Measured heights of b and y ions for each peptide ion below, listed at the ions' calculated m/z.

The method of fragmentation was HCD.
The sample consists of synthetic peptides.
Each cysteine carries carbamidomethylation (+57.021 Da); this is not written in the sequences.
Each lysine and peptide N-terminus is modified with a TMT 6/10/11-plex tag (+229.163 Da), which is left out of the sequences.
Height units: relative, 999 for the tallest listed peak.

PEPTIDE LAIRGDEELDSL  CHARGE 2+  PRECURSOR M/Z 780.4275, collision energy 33
132.102|10 (y1)
219.134|60 (y2)
334.161|10 (y3)
343.254|50 (b1)
414.291|30 (b2)
428.266|170 (b6 2+)
492.787|60 (b7 2+)
527.375|30 (b3)
557.309|120 (b8 2+)
613.851|90 (b9 2+)
671.364|999 (b10 2+)
683.477|10 (b4)
714.880|180 (b11 2+)
855.525|20 (b6)
1113.610|30 (b8)
1217.601|40 (y11)
1226.694|20 (b9)
1341.721|30 (b10)

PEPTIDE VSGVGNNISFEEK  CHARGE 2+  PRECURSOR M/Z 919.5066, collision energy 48
329.239|999 (b1)
376.276|549 (y1)
416.271|689 (b2)
473.292|929 (b3)
505.318|240 (y2)
572.361|310 (b4)
629.382|180 (b5)
634.361|100 (y3)
743.425|230 (b6)
781.429|50 (y4)
857.468|240 (b7)
868.461|80 (y5)
970.552|30 (b8)
981.545|30 (y6)

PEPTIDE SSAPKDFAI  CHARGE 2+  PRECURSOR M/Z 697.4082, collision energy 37
203.139|10 (y2)
317.202|150 (b1)
404.234|170 (b2)
465.295|90 (b5 2+)
475.271|270 (b3)
522.808|999 (b6 2+)
596.342|210 (b7 2+)
631.861|200 (b8 2+)
822.492|10 (y5)
919.545|170 (y6)
990.582|30 (y7)
1077.614|60 (y8)

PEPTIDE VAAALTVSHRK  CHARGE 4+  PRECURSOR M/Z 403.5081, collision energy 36
266.692|20 (y2 2+)
329.239|140 (b1)
335.222|50 (y3 2+)
376.276|220 (y1)
400.276|380 (b2)
428.272|320 (y5 2+)
471.313|639 (b3)
478.796|999 (y6 2+)
535.338|250 (y7 2+)
542.350|529 (b4)
570.856|60 (y8 2+)
606.375|20 (y9 2+)
655.434|50 (b5)
756.482|20 (b6)

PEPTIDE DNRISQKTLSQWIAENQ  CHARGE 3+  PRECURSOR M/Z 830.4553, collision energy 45
147.076|759 (y1)
261.119|390 (y2)
308.174|150 (b3 2+)
345.197|999 (b1)
459.240|90 (b2)
472.262|50 (b6 2+)
615.341|250 (b3)
650.891|150 (b7 2+)
701.414|370 (b8 2+)
728.425|60 (b4)
757.956|340 (b9 2+)
801.472|509 (b10 2+)
815.457|80 (b5)
865.502|529 (b11 2+)
943.516|130 (b6)
958.541|70 (b12 2+)

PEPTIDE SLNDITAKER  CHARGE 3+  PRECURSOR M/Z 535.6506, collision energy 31
175.119|232 (y1)
317.202|23 (b1)
366.732|23 (y4 2+)
417.256|46 (y5 2+)
430.286|35 (b2)
473.798|999 (y6 2+)
531.311|46 (y7 2+)
544.329|58 (b3)
588.333|58 (y8 2+)
644.875|46 (y9 2+)
651.395|46 (b8 2+)
659.356|813 (b4)
715.916|325 (b9 2+)
732.457|35 (y4)
772.440|93 (b5)
833.504|70 (y5)

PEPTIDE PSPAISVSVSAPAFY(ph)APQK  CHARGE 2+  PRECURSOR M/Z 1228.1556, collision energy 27
376.276|480 (y1)
414.255|470 (b2)
582.345|150 (b4)
601.387|979 (y3)
672.424|340 (y4)
695.429|480 (b5)
782.461|120 (b6)
881.529|310 (b7)
915.454|120 (y5)
968.561|250 (b8)
1062.522|140 (y6)
1067.630|460 (b9)
1154.662|240 (b10)
1225.699|879 (b11)
1230.612|999 (y8)
1301.649|200 (y9)
1388.681|370 (y10)
1574.782|130 (y12)
1760.882|130 (y14)
1854.924|200 (b16)

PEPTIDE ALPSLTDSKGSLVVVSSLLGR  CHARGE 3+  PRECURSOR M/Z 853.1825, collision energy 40
175.119|210 (y1)
232.140|60 (y2)
301.207|999 (b1)
345.224|50 (y3)
414.291|719 (b2)
458.309|40 (y4)
511.344|10 (b3)
545.341|50 (y5)
598.376|100 (b4)
632.373|140 (y6)
686.416|60 (b9 2+)
711.460|90 (b5)
714.927|40 (b10 2+)
731.441|120 (y7)
758.443|120 (b11 2+)
772.490|60 (y13 2+)
812.508|40 (b6)
814.985|190 (b12 2+)
816.006|569 (y14 2+)
830.509|170 (y8)
864.519|250 (b13 2+)
873.520|70 (y15 2+)
914.053|160 (b14 2+)
924.044|70 (y16 2+)
927.535|190 (b7)
929.578|140 (y9)
963.587|70 (b15 2+)
980.586|50 (y17 2+)
1007.103|30 (b16 2+)
1014.567|30 (b8)
1024.102|50 (y18 2+)
1042.662|90 (y10)
1050.620|40 (b17 2+)
1072.628|509 (y19 2+)
1129.170|90 (y20 2+)
1129.694|170 (y11)
1186.715|270 (y12)
1192.214|50 (b20 2+)
1543.973|20 (y13)
1631.005|30 (y14)
1746.032|20 (y15)
1847.080|20 (y16)

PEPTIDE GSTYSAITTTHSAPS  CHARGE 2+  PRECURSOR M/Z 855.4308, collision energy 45
203.103|220 (y2)
287.192|70 (b1)
374.224|100 (b2)
475.271|250 (b3)
638.335|280 (b4)
725.367|679 (b5)
796.404|999 (b6)
909.488|280 (b7)
1010.536|100 (b8)
1111.583|20 (b9)

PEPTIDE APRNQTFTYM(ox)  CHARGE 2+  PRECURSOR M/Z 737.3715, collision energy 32
166.053|430 (y1)
301.207|360 (b1)
329.117|290 (y2)
398.735|60 (b5 2+)
430.164|60 (y3)
449.259|70 (b6 2+)
522.793|290 (b7 2+)
554.361|50 (b3)
573.317|999 (b8 2+)
654.849|859 (b9 2+)
668.404|50 (b4)
796.463|100 (b5)
897.510|100 (b6)
1044.579|260 (b7)
1145.626|410 (b8)
1173.536|220 (y9)
1308.690|140 (b9)

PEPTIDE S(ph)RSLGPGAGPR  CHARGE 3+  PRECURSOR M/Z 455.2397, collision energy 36
175.119|999 (y1)
229.130|40 (y5 2+)
272.172|170 (y2)
277.138|110 (b2 2+)
277.656|739 (y6 2+)
306.167|100 (y7 2+)
320.654|100 (b3 2+)
329.193|659 (y3)
377.197|30 (b4 2+)
397.169|30 (b1)
400.230|360 (y4)
405.707|110 (b5 2+)
457.252|699 (y5)
482.744|90 (b7 2+)
484.275|160 (y10 2+)
518.263|110 (b8 2+)
554.305|739 (y6)
595.300|60 (b10 2+)
611.326|619 (y7)
724.410|150 (y8)
811.442|140 (y9)